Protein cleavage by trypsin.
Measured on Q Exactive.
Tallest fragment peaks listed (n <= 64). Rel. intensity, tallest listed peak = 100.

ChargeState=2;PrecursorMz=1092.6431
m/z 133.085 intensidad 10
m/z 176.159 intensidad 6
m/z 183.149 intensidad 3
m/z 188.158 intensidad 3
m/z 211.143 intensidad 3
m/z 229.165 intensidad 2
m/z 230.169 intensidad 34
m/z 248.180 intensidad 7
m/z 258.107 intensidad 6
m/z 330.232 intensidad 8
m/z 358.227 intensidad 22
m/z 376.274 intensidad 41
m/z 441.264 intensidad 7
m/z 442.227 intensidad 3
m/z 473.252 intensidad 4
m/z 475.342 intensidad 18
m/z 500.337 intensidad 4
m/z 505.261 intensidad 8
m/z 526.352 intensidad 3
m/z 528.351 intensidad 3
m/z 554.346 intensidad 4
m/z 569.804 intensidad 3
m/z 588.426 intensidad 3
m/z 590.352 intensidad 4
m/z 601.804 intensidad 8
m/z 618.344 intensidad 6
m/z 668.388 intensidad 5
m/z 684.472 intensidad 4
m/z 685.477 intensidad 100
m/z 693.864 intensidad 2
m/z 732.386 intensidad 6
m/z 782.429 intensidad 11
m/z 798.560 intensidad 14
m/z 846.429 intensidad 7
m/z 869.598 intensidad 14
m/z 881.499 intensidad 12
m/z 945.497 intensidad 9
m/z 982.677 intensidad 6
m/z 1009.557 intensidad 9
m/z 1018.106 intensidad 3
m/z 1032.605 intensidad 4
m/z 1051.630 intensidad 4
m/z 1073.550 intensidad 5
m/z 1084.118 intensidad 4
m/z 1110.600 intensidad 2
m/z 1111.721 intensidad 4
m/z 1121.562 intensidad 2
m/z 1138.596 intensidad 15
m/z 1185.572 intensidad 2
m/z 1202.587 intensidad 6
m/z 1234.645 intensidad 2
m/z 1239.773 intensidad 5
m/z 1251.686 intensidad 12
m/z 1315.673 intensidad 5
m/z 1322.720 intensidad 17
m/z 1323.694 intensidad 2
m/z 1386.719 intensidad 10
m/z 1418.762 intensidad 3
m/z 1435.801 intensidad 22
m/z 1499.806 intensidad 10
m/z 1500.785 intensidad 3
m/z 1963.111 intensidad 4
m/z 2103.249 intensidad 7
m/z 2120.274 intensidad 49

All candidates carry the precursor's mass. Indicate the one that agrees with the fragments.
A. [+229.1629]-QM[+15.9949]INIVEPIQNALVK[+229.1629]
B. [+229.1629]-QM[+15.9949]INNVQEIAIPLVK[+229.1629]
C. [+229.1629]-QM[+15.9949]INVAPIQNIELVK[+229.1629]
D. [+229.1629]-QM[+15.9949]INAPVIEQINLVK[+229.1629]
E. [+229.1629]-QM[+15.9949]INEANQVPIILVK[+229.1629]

B. b and y ions matched to peaks: 8 for A, 20 for B, 7 for C, 7 for D and 7 for E.

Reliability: near certain
Marked peaks: 685.477 y4, 376.274 y1, 230.169 intact tag, 1435.801 b11-CH4SO, 358.227 b1, 475.342 y2, 1322.720 b10-CH4SO, 1138.596 b8-CH4SO, 869.598 y6, 798.560 y5, 881.499 b6-CH4SO, 1251.686 b9-CH4SO, 782.429 b5-CH4SO, 1499.806 b11, 1386.719 b10, 945.497 b6, 1009.557 b7-CH4SO, 505.261 b2, 330.232 a1, 441.264 b2-CH4SO, 846.429 b5, 618.344 b3, 258.107 int(QE), 1202.587 b8, 732.386 b4, 982.677 y7, 1239.773 y9, 1315.673 b9, 668.388 b4-CH4SO, 1073.550 b7, 1111.721 y8, 554.346 b3-CH4SO, 590.352 a3, 1084.118 precursor-NH3²⁺, 183.149 int(IP-CO), 211.143 int(IP), 442.227 int(QEIA), 588.426 y3, 1185.572 b8-NH3